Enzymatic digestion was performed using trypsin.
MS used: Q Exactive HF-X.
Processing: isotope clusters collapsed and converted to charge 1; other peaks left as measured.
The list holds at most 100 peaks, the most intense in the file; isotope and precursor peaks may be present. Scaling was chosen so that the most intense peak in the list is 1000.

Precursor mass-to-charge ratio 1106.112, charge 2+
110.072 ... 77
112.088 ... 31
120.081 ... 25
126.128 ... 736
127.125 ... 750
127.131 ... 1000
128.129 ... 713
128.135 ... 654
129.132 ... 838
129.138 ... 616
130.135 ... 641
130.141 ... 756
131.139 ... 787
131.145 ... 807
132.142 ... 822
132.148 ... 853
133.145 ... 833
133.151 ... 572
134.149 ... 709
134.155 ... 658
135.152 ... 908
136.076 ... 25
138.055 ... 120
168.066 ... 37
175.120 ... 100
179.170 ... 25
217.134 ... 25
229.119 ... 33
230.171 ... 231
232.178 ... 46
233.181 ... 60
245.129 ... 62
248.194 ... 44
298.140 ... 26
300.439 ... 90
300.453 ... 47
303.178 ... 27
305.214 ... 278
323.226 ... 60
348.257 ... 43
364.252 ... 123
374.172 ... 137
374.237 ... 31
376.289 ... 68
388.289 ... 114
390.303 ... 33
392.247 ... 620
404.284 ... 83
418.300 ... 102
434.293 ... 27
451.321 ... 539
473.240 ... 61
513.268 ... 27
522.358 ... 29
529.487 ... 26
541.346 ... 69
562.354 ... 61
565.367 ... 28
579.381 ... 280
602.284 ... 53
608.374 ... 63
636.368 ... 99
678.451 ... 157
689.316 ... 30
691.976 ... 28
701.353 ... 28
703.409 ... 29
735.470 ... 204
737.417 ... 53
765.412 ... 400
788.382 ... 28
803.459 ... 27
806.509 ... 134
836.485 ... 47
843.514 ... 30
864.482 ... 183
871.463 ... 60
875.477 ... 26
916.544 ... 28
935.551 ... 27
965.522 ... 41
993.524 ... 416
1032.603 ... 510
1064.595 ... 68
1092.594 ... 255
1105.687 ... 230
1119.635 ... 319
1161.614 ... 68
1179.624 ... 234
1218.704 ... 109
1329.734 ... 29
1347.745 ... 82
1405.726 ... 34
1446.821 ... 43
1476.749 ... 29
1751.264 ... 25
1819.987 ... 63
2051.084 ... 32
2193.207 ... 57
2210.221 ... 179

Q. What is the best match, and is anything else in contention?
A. {"(tmtpro)-SPFEVQ(deam)VSPEAGVQK(tmtpro)": 0.99}

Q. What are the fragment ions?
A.
120.081 → F immonium
126.128 → reporter ion
127.125 → reporter ion
127.131 → reporter ion
128.129 → reporter ion
128.135 → reporter ion
129.132 → reporter ion
129.138 → reporter ion
130.135 → reporter ion
130.141 → reporter ion
131.139 → reporter ion
131.145 → reporter ion
132.142 → reporter ion
132.148 → reporter ion
133.145 → reporter ion
133.151 → reporter ion
134.149 → reporter ion
134.155 → reporter ion
135.152 → reporter ion
217.134 → int. PF-CO
229.119 → int. EV
245.129 → int. PF
298.140 → int. PEA
305.214 → tag ion
364.252 → a1
374.172 → int. PFE
392.247 → b1
434.293 → y1-NH3
451.321 → y1
473.240 → int. PFEV
562.354 → y2-NH3
579.381 → y2
602.284 → int. PFEVQ(deam)
608.374 → a3
636.368 → b3
678.451 → y3
701.353 → int. PFEVQ(deam)V
735.470 → y4
737.417 → a4
765.412 → b4
806.509 → y5
836.485 → a5
864.482 → b5
935.551 → y6
965.522 → a6
993.524 → b6
1032.603 → y7
1064.595 → a7
1092.594 → b7
1119.635 → y8
1161.614 → b8-H2O
1179.624 → b8
1218.704 → y9
1329.734 → y10-H2O
1347.745 → y10
1405.726 → b10
1446.821 → y11
1476.749 → b11
1819.987 → y14

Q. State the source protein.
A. Filamin-C (FLNC, Q14315), residues 559 to 573.

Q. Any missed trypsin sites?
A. None were missed.

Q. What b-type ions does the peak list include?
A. b1, b3, b4, b5, b6, b7, b8, b10 and b11.

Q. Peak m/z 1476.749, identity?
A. Ion b11 is the peak at m/z 1476.749: the first 11 residues (SPFEVQVSPEA), charge 1+.